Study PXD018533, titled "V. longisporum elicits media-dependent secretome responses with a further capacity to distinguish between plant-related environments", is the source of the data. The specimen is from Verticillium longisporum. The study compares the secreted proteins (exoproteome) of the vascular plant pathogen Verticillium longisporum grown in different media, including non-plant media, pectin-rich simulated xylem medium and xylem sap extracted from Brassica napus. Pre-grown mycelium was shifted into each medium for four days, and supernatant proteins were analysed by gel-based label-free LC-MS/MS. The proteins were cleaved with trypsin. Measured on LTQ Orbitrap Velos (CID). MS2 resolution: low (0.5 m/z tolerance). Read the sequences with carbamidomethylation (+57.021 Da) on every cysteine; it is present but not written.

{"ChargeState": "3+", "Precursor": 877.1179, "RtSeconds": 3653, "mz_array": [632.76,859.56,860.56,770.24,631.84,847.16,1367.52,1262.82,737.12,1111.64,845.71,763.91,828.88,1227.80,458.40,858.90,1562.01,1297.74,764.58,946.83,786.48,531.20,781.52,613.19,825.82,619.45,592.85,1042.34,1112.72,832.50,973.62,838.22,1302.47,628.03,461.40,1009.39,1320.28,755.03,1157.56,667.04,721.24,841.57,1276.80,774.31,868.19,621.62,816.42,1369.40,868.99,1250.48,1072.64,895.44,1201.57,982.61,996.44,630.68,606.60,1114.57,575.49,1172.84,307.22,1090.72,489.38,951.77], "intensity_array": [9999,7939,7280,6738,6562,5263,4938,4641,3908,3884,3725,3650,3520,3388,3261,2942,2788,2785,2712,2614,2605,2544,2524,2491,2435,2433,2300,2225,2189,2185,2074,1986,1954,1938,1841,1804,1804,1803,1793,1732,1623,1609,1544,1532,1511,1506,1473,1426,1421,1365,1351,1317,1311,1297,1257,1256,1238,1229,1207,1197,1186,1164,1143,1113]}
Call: SPGFNLVAQGADPIPPVVDAAGAFYR, probability 90%
Modifications: none
Chemical formula: C121H181N31O35
Monoisotopic mass: 2628.3336 Da
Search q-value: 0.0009
Ion assignments:
y5	613.19
y5 2+	307.22
y12	1262.82
y12 2+	631.84
y14 2+	737.12
y17 2+	858.90
b8	786.48
b12	1157.56
b13 2+	628.03
b14	1367.52
b16	1562.01
b16 2+	781.52
b20 2+	973.62
b21 2+	1009.39